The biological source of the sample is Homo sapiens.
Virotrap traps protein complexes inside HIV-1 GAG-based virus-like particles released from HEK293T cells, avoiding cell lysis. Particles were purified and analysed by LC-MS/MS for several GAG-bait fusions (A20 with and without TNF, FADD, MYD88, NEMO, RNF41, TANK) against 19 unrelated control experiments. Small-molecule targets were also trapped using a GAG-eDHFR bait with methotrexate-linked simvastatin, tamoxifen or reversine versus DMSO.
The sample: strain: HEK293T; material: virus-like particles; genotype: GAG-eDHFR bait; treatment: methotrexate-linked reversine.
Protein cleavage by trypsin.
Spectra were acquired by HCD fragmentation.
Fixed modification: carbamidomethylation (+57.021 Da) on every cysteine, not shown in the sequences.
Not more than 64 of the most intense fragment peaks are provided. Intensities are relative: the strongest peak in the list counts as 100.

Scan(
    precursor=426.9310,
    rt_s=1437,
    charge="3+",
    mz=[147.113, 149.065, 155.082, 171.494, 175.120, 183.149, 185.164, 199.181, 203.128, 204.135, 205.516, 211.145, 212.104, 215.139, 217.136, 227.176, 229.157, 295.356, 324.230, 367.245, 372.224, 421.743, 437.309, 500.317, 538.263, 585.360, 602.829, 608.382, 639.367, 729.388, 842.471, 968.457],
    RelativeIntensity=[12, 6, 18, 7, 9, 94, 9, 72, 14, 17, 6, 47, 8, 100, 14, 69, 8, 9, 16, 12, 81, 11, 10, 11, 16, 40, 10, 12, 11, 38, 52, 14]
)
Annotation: [(147.113, "y1"), (204.135, "y2"), (372.224, "y4"), (500.317, "y5"), (729.388, "y7"), (842.471, "y8"), (421.743, "y8^2"), (211.145, "b2"), (324.230, "b3"), (437.309, "b4"), (183.149, "a2"), (199.181, "int. LL-CO"), (227.176, "int. LL")]
Assignment: PLLLLNDKPAGK
Match confidence: 99%
Molecular formula: C59H103N15O16
Theoretical neutral mass: 1277.7707 Da
Precursor mass error: +0.4 ppm
Intensity explained: 62%
Bond coverage: 8 of 11
Protein's organism: Homo sapiens
Observed mass: 1277.771 Da
Order not fixed by the main ion series: P1-L2, N6-D7, P9-A10